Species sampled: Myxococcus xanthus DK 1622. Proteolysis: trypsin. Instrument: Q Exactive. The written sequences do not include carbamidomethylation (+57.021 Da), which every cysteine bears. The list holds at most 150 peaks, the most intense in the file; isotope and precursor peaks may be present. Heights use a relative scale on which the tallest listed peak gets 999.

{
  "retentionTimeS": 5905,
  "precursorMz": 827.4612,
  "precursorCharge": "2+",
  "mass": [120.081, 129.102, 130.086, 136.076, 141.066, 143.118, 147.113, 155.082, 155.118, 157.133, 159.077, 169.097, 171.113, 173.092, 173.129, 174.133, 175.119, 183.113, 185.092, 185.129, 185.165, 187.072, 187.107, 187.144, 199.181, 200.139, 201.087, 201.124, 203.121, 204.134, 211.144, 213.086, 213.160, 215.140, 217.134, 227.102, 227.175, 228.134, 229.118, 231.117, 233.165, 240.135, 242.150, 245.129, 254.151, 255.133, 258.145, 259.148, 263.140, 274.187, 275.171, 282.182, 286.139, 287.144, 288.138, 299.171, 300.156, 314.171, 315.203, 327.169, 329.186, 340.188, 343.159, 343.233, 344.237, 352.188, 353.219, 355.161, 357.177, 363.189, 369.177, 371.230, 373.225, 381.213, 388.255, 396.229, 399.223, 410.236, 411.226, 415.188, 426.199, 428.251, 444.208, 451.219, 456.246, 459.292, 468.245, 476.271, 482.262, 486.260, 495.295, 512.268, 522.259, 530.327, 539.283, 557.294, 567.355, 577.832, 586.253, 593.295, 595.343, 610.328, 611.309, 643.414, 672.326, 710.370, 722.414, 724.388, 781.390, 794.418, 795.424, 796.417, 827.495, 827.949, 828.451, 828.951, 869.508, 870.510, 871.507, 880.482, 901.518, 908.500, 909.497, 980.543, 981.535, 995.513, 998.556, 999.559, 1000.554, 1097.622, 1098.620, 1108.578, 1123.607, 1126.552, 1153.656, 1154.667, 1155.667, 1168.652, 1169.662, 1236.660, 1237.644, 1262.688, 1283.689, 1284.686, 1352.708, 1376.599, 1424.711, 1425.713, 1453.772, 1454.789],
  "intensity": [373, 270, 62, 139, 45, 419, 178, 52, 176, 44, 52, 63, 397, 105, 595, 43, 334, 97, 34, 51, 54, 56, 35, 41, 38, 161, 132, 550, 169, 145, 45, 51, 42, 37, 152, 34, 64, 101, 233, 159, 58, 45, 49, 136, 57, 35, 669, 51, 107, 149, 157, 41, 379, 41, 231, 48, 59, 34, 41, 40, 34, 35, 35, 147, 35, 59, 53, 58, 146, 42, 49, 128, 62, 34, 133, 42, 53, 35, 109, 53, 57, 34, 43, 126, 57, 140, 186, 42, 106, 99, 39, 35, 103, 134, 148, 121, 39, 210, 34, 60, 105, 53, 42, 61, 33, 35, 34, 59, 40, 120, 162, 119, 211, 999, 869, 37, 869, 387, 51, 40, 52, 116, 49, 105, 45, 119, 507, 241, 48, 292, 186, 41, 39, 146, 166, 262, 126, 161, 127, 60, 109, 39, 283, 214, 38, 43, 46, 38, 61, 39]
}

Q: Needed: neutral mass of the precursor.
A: 1652.908 Da, obtained as 2 × (m/z − 1.00728).

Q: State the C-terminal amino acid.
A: It is lysine (K).

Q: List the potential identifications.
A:
  SLGLDAVEPELAALAGK - 99%

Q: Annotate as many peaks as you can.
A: 869.51 -> y9 | 258.15 -> b3 | 173.13 -> a2 | 201.12 -> b2 | 998.56 -> y10 | 143.12 -> int LG-CO | 171.11 -> int LG | 870.51 -> y9 isotope | 286.14 -> int GLD | 1097.62 -> y11 | 1283.69 -> y13 | 129.10 -> y1-H2O | 999.56 -> y10 isotope | 229.12 -> int LD | 1284.69 -> y13 isotope | 468.25 -> b5-H2O | 1098.62 -> y11 isotope | 147.11 -> y1 | 1168.65 -> y12 | 275.17 -> y3 | 539.28 -> b6-H2O | 343.23 -> a4 | 357.18 -> int GLDA | 204.13 -> y2 | 459.29 -> y5 | 530.33 -> y6 | 388.26 -> y4 | 371.23 -> b4 | 1169.66 -> y12 isotope | 557.29 -> b6 | 411.23 -> int PELA | 482.26 -> int PELAA | 980.54 -> y10-H2O | 595.34 -> int PELAAL | 486.26 -> b5 | 183.11 -> b2-H2O | 130.09 -> y1-NH3 | 643.41 -> y7 | 300.16 -> int LDA | 187.07 -> int DA | 399.22 -> int LGLD | 353.22 -> b4-H2O | 159.08 -> int DA-CO | 259.15 -> b3 isotope | 185.13 -> int LA | 871.51 -> y9 2nd isotope | 242.15 -> int LAG | 1000.55 -> y10 2nd isotope | 240.14 -> b3-H2O | 157.13 -> int LA-CO | 174.13 -> a2 isotope | 287.14 -> int GLD isotope | 340.19 -> int PEL | 344.24 -> a4 isotope | 187.11 -> y2-NH3 | 227.10 -> int EP | 314.17 -> int ELA

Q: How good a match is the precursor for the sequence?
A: The mass error is +5.6 ppm, as the calculated m/z is 827.4565.

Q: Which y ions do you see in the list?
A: y1, y2, y3, y4, y5, y6, y7, y9, y10, y11, y12 and y13.

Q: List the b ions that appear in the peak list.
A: b2, b3, b4, b5 and b6.